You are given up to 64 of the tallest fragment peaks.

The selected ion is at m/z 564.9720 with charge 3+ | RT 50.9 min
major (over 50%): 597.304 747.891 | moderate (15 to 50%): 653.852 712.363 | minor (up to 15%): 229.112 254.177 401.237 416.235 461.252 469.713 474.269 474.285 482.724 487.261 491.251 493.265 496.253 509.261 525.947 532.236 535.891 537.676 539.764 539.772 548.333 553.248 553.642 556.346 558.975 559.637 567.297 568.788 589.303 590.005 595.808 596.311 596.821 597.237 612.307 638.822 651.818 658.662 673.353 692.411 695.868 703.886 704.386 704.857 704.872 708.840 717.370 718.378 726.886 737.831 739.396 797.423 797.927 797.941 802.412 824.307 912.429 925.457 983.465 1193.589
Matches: {"VVSTLPIT(fo)HQDWLR": "85%"}
Calculated mass: 1691.8995 Da
Matched intensity: 43%
Cleavages seen: 9 of 13
Neutral mass: 1691.894 Da
Matched peaks: 474.285 = y3 | 589.303 = y4 | 717.370 = y5 | 983.465 = y7 | 1193.589 = y9 | 597.304 = y9^2+ | 653.852 = y10^2+ | 704.386 = y11^2+ | 747.891 = y12^2+ | 797.423 = y13^2+ | 539.772 = y8-18^2+ | 695.868 = y11-17^2+ | 558.975 = precursor-18^3+ | 401.237 = internal-VSTL | 797.927 = y13^2+ 13C

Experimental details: The biological source of the sample is Candidatus Lokiarchaeum ossiferum. Recorded for this sample: material: formaldehyde-crosslinked cell lysate; treatment: anti-Lokiactin antibody pull-down; extract: immunoprecipitation, on-bead digest. Enzymatic digestion was performed using trypsin. Spectra were acquired on timsTOF HT.